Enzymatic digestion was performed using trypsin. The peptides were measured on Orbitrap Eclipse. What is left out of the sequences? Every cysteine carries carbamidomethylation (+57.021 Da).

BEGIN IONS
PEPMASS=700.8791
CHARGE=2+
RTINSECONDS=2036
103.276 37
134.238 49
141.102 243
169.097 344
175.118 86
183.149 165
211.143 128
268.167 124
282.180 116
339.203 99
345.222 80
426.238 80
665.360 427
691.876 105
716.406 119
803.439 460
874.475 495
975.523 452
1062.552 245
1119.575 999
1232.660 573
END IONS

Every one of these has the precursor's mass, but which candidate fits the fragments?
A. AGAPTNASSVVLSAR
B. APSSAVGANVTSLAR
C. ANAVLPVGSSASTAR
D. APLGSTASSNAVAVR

D, that is, APLGSTASSNAVAVR.

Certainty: almost certain, 99%
Peak identities:
mz,ion
1119.575,y12
1232.660,y13
874.475,y9
803.439,y8
975.523,y10
665.360,y14++
169.097,b2
1062.552,y11
141.102,a2
183.149,int. PL-CO
211.143,int. PL
268.167,int. PLG
716.406,y7
282.180,b3
691.876,precursor-H2O++
339.203,b4
175.118,y1
345.222,y3
426.238,b5